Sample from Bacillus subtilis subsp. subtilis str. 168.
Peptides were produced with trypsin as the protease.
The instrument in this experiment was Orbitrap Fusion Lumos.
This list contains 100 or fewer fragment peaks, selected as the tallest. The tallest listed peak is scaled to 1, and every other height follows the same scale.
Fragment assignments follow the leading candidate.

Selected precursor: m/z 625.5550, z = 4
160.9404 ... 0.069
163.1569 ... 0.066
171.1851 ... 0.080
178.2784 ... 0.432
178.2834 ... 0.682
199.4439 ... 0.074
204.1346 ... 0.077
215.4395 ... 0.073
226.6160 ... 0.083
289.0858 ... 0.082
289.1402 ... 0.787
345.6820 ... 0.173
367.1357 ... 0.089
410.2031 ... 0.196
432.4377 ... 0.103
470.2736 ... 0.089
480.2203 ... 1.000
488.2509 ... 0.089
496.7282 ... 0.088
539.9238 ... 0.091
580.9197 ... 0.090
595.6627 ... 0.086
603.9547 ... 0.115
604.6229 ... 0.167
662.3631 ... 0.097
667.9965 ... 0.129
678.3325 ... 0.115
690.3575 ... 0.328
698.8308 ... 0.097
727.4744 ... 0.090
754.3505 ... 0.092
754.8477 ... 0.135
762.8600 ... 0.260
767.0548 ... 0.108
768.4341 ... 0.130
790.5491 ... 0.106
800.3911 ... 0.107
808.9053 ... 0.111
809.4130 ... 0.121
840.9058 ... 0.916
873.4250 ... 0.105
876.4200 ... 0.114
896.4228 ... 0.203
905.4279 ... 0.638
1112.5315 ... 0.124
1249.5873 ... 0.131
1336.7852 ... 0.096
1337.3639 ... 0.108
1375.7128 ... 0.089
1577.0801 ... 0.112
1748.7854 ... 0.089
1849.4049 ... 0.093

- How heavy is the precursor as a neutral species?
  That works out to 2498.191 Da: (m/z − 1.00728) × 4.

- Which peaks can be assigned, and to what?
  204.1346 = y_2, 1112.5315 = y_10, 1249.5873 = y_11, 698.8308 = y_12²⁺, 762.8600 = y_13²⁺, 840.9058 = y_15²⁺, 905.4279 = y_16²⁺, 603.9547 = y_16³⁺, 367.1357 = b_3, 480.2203 = b_4, 289.1402 = b_5²⁺, 690.3575 = b_6, 345.6820 = b_6²⁺, 410.2031 = b_7²⁺, 876.4200 = b_8, 488.2509 = b_9²⁺, 754.3505 = y_13-NH3²⁺, 808.9053 = y_15-CH4SO²⁺, 873.4250 = y_16-CH4SO²⁺, 896.4228 = y_16-H2O²⁺, 662.3631 = a_6, 754.8477 = y_13-NH3²⁺ 13C, 809.4130 = y_15-CH4SO²⁺ 13C

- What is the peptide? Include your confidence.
  HNDLPIEGVQFHPESIM(ox)TSFGK (prob. 99%)

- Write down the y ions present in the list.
  y2, y10, y11, y12, y13, y15 and y16.